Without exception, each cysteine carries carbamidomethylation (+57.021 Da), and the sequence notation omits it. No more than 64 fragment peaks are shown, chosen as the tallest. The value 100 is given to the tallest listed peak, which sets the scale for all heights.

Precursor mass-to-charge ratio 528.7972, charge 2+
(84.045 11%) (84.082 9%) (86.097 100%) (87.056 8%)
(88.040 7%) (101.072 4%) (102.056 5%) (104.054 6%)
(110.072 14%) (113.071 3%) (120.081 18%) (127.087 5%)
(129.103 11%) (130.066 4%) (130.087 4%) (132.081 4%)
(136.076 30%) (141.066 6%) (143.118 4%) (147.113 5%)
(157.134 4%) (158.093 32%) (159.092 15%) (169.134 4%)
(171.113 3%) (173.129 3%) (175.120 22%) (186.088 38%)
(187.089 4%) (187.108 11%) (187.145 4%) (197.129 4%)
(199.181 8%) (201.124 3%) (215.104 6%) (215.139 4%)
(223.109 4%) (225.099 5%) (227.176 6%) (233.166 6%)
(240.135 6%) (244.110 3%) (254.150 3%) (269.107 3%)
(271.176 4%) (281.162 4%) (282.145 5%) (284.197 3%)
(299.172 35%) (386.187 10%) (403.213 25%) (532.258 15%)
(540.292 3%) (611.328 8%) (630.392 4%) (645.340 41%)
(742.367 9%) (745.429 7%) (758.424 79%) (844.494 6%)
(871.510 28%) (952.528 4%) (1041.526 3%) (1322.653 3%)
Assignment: NAILLEPMR
Confidence in the match: 99%
Molecular formula: C46H81N13O13S
Precursor error: +0.1 ppm
Neutral mass: 1055.580 Da
What each peak is:
(84.045 11%)(immonium E-H2O) (84.082 9%)(unknown) (86.097 100%)(immonium L/I) (87.056 8%)(a1)
(88.040 7%)(unknown) (101.072 4%)(unknown) (102.056 5%)(immonium E) (104.054 6%)(immonium M)
(110.072 14%)(unknown) (113.071 3%)(unknown) (120.081 18%)(unknown) (127.087 5%)(unknown)
(129.103 11%)(unknown) (130.066 4%)(unknown) (130.087 4%)(unknown) (132.081 4%)(unknown)
(136.076 30%)(unknown) (141.066 6%)(unknown) (143.118 4%)(unknown) (147.113 5%)(unknown)
(157.134 4%)(unknown) (158.093 32%)(a2) (159.092 15%)(unknown) (169.134 4%)(unknown)
(171.113 3%)(unknown) (173.129 3%)(unknown) (175.120 22%)(y1) (186.088 38%)(b2)
(187.089 4%)(b2 M+1) (187.108 11%)(unknown) (187.145 4%)(unknown) (197.129 4%)(unknown)
(199.181 8%)(int. IL-CO) (201.124 3%)(unknown) (215.104 6%)(unknown) (215.139 4%)(unknown)
(223.109 4%)(unknown) (225.099 5%)(unknown) (227.176 6%)(int. IL) (233.166 6%)(unknown)
(240.135 6%)(unknown) (244.110 3%)(unknown) (254.150 3%)(unknown) (269.107 3%)(unknown)
(271.176 4%)(a3) (281.162 4%)(b3-H2O) (282.145 5%)(b3-NH3) (284.197 3%)(unknown)
(299.172 35%)(b3) (386.187 10%)(y3-NH3) (403.213 25%)(y3) (532.258 15%)(y4)
(540.292 3%)(unknown) (611.328 8%)(unknown) (630.392 4%)(unknown) (645.340 41%)(y5)
(742.367 9%)(unknown) (745.429 7%)(unknown) (758.424 79%)(y6) (844.494 6%)(unknown)
(871.510 28%)(y7) (952.528 4%)(unknown) (1041.526 3%)(unknown) (1322.653 3%)(unknown)

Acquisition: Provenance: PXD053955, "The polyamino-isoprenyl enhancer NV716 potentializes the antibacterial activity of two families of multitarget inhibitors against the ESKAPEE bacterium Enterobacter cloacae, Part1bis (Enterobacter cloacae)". The material is from Enterobacter cloacae. Recorded for this sample: strain: ATCC 23355; material: cell lysate; extract: streptavidin enrichment of click-labelled proteins. Proteolysis was carried out with trypsin. Spectra from Q Exactive Plus. Peaks come from MaxQuant's processed lists, in which most multiply charged fragments are given as 1+.